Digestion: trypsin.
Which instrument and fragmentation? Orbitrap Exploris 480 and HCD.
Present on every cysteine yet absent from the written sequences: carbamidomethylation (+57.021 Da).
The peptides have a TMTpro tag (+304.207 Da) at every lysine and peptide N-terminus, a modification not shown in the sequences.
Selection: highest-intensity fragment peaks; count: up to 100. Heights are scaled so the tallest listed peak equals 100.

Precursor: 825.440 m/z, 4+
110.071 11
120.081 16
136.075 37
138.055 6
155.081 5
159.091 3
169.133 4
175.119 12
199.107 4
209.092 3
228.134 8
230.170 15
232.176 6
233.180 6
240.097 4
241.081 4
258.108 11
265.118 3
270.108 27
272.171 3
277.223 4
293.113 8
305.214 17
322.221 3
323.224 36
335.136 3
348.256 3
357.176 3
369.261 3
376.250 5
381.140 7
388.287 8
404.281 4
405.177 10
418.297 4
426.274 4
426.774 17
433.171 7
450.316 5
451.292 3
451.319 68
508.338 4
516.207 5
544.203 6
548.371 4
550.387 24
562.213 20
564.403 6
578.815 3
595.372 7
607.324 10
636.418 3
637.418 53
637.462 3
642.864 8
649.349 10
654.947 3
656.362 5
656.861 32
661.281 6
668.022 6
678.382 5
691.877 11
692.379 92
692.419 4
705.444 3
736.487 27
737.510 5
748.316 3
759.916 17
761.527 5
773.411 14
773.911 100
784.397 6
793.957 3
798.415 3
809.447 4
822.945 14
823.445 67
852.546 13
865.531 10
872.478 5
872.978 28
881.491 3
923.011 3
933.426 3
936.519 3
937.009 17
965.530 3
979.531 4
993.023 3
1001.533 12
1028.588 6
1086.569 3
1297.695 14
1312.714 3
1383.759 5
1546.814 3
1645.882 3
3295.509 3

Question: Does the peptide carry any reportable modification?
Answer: Nope.

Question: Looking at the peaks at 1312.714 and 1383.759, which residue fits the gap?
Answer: The interval measures 71.045 and matches alanine (A), residue mass 71.037.

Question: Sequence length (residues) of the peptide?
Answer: Residues: 22.

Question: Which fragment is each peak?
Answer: y1 at 451.319, y2 at 550.387, y3 at 637.418, y4 at 736.487, y5 at 865.531, y6 at 1028.588, y9 at 1297.695, y9^2+ at 649.349, b1 at 737.510, b1^2+ at 369.261, b2 at 852.546, b2^2+ at 426.774, b5^2+ at 578.815, b6^2+ at 607.324, b7 at 1312.714, b7^2+ at 656.861, b8 at 1383.759, b8^2+ at 692.379, b9 at 1546.814, b9^2+ at 773.911, b10 at 1645.882, b10^2+ at 823.445, b11^2+ at 872.978, b12^2+ at 937.009, b13^2+ at 1001.533, b13-NH3^2+ at 993.023, internal-PG at 155.081, internal-VQ at 228.134, internal-QE-H2O at 240.097, internal-QE at 258.108, internal-YE-CO at 265.118, internal-PGD at 270.108, internal-YE at 293.113, internal-VQE at 357.176, internal-PGDY at 433.171, internal-PGDYE at 562.213, internal-PGDYEV at 661.281, imm. Y at 136.075, intact tag at 305.214

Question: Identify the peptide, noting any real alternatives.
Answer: KDGSCGVAYVVQEPGDYEVSVK, probability 99%

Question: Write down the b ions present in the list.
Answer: b1, b2, b5, b6, b7, b8, b9, b10, b11, b12 and b13.

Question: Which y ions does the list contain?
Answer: y1, y2, y3, y4, y5, y6 and y9.

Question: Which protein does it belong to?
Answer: Filamin-A (FLNA, P21333), residues 2289 to 2310.

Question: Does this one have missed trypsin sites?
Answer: Total missed: 1 (after K1).